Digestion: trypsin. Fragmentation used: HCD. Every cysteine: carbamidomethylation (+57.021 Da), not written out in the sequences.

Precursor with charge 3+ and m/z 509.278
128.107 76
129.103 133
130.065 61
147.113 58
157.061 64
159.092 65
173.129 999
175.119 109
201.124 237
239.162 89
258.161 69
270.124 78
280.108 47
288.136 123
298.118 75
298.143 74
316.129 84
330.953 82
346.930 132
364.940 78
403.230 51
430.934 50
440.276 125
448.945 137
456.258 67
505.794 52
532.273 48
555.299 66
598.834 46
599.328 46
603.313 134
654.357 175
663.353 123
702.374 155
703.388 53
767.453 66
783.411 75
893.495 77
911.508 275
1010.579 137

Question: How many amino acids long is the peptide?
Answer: It has 13 residues.

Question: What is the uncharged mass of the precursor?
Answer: The m/z less the proton mass (1.00728), all multiplied by 3, is 1524.812 Da.

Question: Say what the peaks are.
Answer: y1-H2O+ (129.103) | y1+ (147.113) | W immonium (159.092) | a2+ (173.129) | b2+ (201.124) | int(EW-CO) (288.136) | int(EW-H2O) (298.118) | int(EW) (316.129) | y3+ (440.276) | y8++ (456.258) | y9++ (505.794) | y4+ (555.299) | y10++ (598.834) | y11++ (663.353) | y6+ (767.453) | y8-H2O+ (893.495) | y8+ (911.508) | y9+ (1010.579)

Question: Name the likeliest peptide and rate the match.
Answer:
- TVEWVGSLVDRHK | 99%